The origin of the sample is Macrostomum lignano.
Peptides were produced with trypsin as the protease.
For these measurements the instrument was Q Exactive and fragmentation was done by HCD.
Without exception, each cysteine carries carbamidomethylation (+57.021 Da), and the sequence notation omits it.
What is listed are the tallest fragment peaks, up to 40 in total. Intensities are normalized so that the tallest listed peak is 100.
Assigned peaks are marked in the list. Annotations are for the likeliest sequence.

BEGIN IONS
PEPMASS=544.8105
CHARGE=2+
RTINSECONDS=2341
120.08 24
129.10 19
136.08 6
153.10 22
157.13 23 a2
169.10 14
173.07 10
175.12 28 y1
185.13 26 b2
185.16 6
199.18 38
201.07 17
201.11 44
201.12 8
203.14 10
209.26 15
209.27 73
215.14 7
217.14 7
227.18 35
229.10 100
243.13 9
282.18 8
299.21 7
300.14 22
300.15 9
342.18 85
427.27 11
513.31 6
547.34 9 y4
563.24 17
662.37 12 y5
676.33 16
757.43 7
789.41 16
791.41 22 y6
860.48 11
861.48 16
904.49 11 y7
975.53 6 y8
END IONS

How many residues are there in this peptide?
Peptide length = 9 residues.

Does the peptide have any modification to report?
No, there is none to report.

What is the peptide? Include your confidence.
LAIEDLMKR (0.99)

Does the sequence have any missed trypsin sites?
The number of missed sites is 1: after K8.

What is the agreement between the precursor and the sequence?
Expected m/z 544.8103; deviation +0.4 ppm.

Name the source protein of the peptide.
Arginine kinase (A0A1I8IA01), residues 171 to 179 (other genes whose proteins hold it: 4).

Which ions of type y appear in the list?
y1, y4, y5, y6, y7 and y8.